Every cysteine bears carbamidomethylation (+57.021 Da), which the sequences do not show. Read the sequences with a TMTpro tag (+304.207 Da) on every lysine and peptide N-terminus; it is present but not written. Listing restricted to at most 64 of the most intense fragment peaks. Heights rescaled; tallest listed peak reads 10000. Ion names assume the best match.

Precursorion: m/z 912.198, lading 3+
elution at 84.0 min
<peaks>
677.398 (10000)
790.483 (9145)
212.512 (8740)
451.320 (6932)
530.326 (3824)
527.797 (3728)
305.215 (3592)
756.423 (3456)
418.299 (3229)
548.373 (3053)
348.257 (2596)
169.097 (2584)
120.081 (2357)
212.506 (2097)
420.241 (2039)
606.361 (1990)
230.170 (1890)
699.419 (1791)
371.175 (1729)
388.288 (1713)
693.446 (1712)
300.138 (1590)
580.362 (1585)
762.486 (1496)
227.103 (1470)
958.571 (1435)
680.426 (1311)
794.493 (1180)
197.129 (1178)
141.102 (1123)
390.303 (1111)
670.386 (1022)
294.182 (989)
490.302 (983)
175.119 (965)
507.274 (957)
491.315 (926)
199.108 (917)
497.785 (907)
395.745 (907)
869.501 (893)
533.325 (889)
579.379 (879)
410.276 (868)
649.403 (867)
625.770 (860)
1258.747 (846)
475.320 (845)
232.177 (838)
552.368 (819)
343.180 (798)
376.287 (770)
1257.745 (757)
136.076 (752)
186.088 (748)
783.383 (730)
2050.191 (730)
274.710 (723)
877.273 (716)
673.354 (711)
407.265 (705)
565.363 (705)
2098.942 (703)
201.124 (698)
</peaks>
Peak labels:
ion	m/z
int(PPV)	294.18
whole tag	305.22
a1+	390.30
int(IPPV)	407.27
b1+	418.30
y1+	451.32
b2+	475.32
y2+	580.36
b3+	606.36
a4+	649.40
b4+	677.40
y3+	693.45
a5+	762.49
b5+	790.48
y4+	794.49
b7+	958.57
Proposed peptide: IGMAIPAM(+15.99)AIPPVIMNTLEK
Estimated probability: 45%
Runners-up: IGMAIPAMAIPPVIM(+15.99)NTLEK 45%
Protein: Sideroflexin-3 (Sfxn3, Q9JHY2) | Location: 233-252 | Neutral mass: 2733.572 Da

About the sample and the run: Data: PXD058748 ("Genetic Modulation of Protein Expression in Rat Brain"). Taxon: Rattus norvegicus. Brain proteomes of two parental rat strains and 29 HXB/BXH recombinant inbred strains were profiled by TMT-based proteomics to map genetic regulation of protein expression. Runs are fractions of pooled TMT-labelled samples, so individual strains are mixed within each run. Proteins were subjected to digestion with trypsin. Peptides were fragmented with HCD and the spectra were recorded on Orbitrap Fusion.